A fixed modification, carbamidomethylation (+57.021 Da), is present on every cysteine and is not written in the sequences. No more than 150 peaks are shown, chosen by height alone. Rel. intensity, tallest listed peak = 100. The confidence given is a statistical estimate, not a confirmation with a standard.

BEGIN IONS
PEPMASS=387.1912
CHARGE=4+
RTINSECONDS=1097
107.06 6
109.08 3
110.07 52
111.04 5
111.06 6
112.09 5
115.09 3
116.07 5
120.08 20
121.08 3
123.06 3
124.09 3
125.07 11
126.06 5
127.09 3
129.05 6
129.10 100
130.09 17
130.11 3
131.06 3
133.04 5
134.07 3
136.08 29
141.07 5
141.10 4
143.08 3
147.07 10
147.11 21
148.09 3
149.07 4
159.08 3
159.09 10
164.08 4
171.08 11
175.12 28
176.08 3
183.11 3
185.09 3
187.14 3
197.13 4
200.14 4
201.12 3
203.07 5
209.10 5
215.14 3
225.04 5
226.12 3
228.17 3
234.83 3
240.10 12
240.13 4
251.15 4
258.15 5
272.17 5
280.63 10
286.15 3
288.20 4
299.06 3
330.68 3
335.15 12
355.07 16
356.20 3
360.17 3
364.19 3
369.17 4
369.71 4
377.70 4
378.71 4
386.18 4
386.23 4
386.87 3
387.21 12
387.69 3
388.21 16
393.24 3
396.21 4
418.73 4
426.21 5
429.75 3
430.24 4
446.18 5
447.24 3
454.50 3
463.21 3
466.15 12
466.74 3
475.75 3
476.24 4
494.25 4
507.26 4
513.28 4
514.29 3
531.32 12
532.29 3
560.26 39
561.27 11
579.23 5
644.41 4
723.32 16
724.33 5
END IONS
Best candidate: CAHNIVKYPQCR
Estimated probability: 0.99
PTMs: only the fixed ones | Monoisotopic mass: 1544.7340 Da | Mass error: +1.1 ppm | Intensity explained: 32% | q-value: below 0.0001 | Observed mass: 1544.736 Da | Residues whose order the peaks leave open: C1-N4
Fragment matches: immonium H = 110.07, immonium R-17 = 112.09, a1 = 133.04, immonium Y = 136.08, y1 = 175.12, y4^2 = 280.63, y2 = 335.15, y6^2 = 426.21, y3-17 = 446.18, y3 = 463.21, b4-17 = 466.15, y7^2 = 475.75, y8^2 = 532.29, y4 = 560.26, y4+i = 561.27, b5-17 = 579.23, y5 = 723.32, y5+i = 724.33

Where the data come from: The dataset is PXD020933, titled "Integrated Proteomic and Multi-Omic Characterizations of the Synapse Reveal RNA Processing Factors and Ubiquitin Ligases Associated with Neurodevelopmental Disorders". The study's record names Homo sapiens and Mus musculus. Conditions of this sample: strain: hiPSC-derived induced neurons; material: induced neurons; time: 3 weeks; extract: postsynaptic density fraction. Proteins were cut into peptides with trypsin. MS/MS on Q Exactive, fragmentation by HCD.